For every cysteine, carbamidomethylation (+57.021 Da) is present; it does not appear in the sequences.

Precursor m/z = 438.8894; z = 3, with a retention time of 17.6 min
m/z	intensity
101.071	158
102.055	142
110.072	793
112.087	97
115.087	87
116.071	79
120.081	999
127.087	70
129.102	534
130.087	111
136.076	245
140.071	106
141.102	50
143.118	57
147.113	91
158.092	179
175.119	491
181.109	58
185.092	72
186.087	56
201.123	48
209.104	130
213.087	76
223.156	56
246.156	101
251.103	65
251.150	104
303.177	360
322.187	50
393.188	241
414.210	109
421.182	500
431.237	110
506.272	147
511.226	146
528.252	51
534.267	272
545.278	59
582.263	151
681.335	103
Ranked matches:
1. ETAHLFANQGAR	highly likely, 90%
Chemical formula: C56H87N19O18
Error: -1.0 ppm
Share of listed intensity explained: 69%
Bonds covered: 5 of 11
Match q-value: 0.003
Observed mass: 1313.646 Da
Residues whose order the peaks leave open: E1-A7
Annotation: 101.071 is Q immonium; 102.055 is a1; 110.072 is H immonium; 112.087 is R-NH3 immonium; 120.081 is F immonium; 158.092 is y1-NH3; 175.119 is y1; 181.109 is internal AH-CO; 186.087 is internal AN; 209.104 is internal AH; 213.087 is b2-H2O; 223.156 is internal HL-CO; 246.156 is y2; 251.150 is internal HL; 303.177 is y3; 322.187 is internal AHL; 414.210 is y4-NH3; 421.182 is b4-H2O; 431.237 is y4; 528.252 is y5-NH3; 534.267 is b5-H2O; 545.278 is y5; 681.335 is b6-H2O

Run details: The proteins had been digested by trypsin. Acquired with HCD fragmentation.